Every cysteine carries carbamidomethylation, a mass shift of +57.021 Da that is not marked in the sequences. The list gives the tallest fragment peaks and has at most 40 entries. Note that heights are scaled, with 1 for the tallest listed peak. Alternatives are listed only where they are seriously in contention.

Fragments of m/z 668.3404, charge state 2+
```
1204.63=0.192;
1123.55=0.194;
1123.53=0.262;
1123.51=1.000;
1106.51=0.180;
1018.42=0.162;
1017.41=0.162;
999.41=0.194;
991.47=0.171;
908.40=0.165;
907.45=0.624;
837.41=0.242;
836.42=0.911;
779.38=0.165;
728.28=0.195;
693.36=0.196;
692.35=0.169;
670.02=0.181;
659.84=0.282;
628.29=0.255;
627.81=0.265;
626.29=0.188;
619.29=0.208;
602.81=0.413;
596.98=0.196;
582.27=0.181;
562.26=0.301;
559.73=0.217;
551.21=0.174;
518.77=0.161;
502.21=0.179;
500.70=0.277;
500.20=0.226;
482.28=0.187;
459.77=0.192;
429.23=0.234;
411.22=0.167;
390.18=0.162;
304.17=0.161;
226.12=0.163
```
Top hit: IVDTAGSSTSIER, 99%
Modified residues: none
Explained intensity: 43%
Bonds covered: 6 of 12
Protein: Carbohydrate kinase PfkB domain-containing protein (NEF87_003534, A0ABY6HXT3)
Organism: Candidatus Lokiarchaeum
Observed mass: 1334.666 Da
Peaks accounted for:
```
1204.63=0.192 "?";
1123.55=0.194 "?";
1123.53=0.262 "?";
1123.51=1.000 "y(11)";
1106.51=0.180 "y(11)-NH3";
1018.42=0.162 "?";
1017.41=0.162 "?";
999.41=0.194 "?";
991.47=0.171 "y(10)-NH3";
908.40=0.165 "?";
907.45=0.624 "y(9)";
837.41=0.242 "?";
836.42=0.911 "y(8)";
779.38=0.165 "y(7)";
728.28=0.195 "?";
693.36=0.196 "?";
692.35=0.169 "y(6)";
670.02=0.181 "?";
659.84=0.282 "precursor-NH3++";
628.29=0.255 "?";
627.81=0.265 "?";
626.29=0.188 "?";
619.29=0.208 "?";
602.81=0.413 "?";
596.98=0.196 "?";
582.27=0.181 "?";
562.26=0.301 "y(11)++";
559.73=0.217 "?";
551.21=0.174 "?";
518.77=0.161 "?";
502.21=0.179 "?";
500.70=0.277 "?";
500.20=0.226 "?";
482.28=0.187 "?";
459.77=0.192 "?";
429.23=0.234 "b(4)";
411.22=0.167 "b(4)-H2O";
390.18=0.162 "?";
304.17=0.161 "y(2)";
226.12=0.163 "?"
```

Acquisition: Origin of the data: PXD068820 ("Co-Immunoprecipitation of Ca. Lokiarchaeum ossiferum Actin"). Organism of origin: Candidatus Lokiarchaeum ossiferum. The study asks which proteins interact with the archaeal actin homologue (Lokiactin) in the Asgard archaeon Candidatus Lokiarchaeum ossiferum, as part of work on actin-dependent protrusion dynamics and crawling motility. Formaldehyde-crosslinked enrichment cultures were lysed, and Lokiactin complexes were immunoprecipitated with an anti-Lokiactin antibody, with IgG beads as the negative control, in replicate pull-downs. Sample details: material: formaldehyde-crosslinked cell lysate; treatment: anti-Lokiactin antibody pull-down; extract: immunoprecipitation, on-bead digest. The digestion used trypsin. The instrument in this experiment was timsTOF HT.